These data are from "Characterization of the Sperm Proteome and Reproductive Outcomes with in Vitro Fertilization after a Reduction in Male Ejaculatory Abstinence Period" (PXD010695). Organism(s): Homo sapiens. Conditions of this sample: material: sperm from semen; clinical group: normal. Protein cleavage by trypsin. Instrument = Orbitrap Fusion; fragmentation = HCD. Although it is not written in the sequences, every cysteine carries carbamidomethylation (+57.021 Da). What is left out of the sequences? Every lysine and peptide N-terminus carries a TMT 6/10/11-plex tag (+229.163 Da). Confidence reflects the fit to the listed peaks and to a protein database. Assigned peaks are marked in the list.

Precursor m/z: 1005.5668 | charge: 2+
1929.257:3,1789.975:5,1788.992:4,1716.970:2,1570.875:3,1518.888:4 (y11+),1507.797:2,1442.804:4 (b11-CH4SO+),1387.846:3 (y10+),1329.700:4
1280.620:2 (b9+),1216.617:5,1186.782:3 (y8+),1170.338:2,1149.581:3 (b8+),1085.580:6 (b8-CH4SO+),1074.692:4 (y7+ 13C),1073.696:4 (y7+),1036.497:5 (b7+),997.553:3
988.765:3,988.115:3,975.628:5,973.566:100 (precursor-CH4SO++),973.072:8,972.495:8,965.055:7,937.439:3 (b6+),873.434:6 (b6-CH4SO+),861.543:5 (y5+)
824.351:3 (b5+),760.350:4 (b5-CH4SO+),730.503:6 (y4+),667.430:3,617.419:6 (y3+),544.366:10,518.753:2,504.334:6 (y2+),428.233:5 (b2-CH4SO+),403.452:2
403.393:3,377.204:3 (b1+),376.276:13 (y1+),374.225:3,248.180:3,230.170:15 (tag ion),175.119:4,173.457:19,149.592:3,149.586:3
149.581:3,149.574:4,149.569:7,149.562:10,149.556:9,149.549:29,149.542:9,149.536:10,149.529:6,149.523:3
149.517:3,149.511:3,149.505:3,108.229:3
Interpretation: M(ox)DMSNIVLMLIQK
Assignment confidence: secure
Mods: oxidation on M1
Chemical formula: C82[13C]8H158N18[15N]2O24S3
Calculated monoisotopic mass: 2009.1129 Da
Explained intensity: 49%
Bonds covered: 11 of 12
Organism: Homo sapiens